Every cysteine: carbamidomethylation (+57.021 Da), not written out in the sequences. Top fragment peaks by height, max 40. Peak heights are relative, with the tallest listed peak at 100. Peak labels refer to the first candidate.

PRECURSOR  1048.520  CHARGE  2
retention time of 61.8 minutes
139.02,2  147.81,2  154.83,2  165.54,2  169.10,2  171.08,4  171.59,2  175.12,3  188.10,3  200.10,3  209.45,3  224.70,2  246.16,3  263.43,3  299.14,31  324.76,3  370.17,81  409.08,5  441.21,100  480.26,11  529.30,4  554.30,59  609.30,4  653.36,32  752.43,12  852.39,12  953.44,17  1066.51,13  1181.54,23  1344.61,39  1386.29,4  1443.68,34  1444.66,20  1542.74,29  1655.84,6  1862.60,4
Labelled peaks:
  175.12 y1+
  246.16 y2+
  480.26 y4+
  609.30 y5+
  852.39 y7+
  953.44 y8+
  1066.51 y9+
  1181.54 y10+
  1344.61 y11+
  1443.68 y12+
  1542.74 y13+
  1655.84 y14+
  171.08 b2+
  299.14 b3+
  370.17 b4+
  441.21 b5+
  554.30 b6+
  653.36 b7+
  752.43 b8+
  200.10 internal AQ
Shortlist:
1. [+42.0106]-GAQAAIVVYDITNEESFAR (prob. 99%)
Modifications: acetylation on the N-terminus
Formula: C92H142N24O32
Calculated monoisotopic mass: 2095.0222 Da
Source protein: Ras-related protein Rab-5A (RAB5A, P20339)
Position in protein: 92-110
Species: Homo sapiens
Measured neutral mass: 2095.025 Da
Stretches of unproven order: G1-A2, N13-E14, S16-F17

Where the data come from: This sample is of Homo sapiens origin. Proteins were cut into peptides with trypsin. The data were collected using HCD fragmentation.